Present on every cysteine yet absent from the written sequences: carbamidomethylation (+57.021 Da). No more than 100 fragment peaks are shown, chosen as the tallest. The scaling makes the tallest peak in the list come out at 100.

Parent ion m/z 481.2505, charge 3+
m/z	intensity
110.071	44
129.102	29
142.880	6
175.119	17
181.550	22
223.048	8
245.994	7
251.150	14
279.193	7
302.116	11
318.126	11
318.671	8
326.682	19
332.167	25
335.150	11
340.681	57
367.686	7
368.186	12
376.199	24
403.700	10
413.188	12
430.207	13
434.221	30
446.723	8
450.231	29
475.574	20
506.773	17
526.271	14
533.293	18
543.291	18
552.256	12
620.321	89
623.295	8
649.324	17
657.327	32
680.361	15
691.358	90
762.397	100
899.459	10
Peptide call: KWDLHAASVVCR
Probability correct: 99%
Not ruled out: none in contention
Modified residues: only the fixed ones
Precursor mass error: +0.0 ppm
Matched intensity: 83%
Backbone bonds with an ion: 10 of 11
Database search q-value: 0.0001
Measured neutral mass: 1440.730 Da
Order not fixed by the main ion series: W2-D3
Marked peaks: [(110.071, "immonium H"), (175.119, "y1"), (251.150, "internal LH"), (302.116, "internal WD"), (318.126, "y2-NH3"), (332.167, "b5-NH3²⁺"), (335.150, "y2"), (340.681, "b5²⁺"), (367.686, "b6-NH3²⁺"), (376.199, "b6²⁺"), (413.188, "b3-NH3"), (430.207, "b3"), (434.221, "y3"), (446.723, "b8-NH3²⁺"), (450.231, "y8²⁺"), (475.574, "prec-NH3³⁺"), (506.773, "y9²⁺"), (526.271, "b4-NH3"), (533.293, "y4"), (543.291, "b4"), (552.256, "internal WDLH"), (620.321, "y5"), (657.327, "y11²⁺"), (680.361, "b5"), (691.358, "y6"), (762.397, "y7"), (899.459, "y8")]

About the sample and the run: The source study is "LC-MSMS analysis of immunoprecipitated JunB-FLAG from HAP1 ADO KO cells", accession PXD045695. Taxonomy: Homo sapiens. Experimental condition: strain: HAP1; material: cells; genotype: ADO knockout, transfected with JUNB-FLAG plasmid; health: chronic myelogenous leukemia derived cell line; treatment: non-targeting control siRNA; dose: 25 nM siRNA; medium: IMDM; extract: JUNB-FLAG immunoprecipitation (Flag-Trap), Arg-C digest. The peptide ions were fragmented by HCD; the mass spectrometer was Orbitrap Eclipse.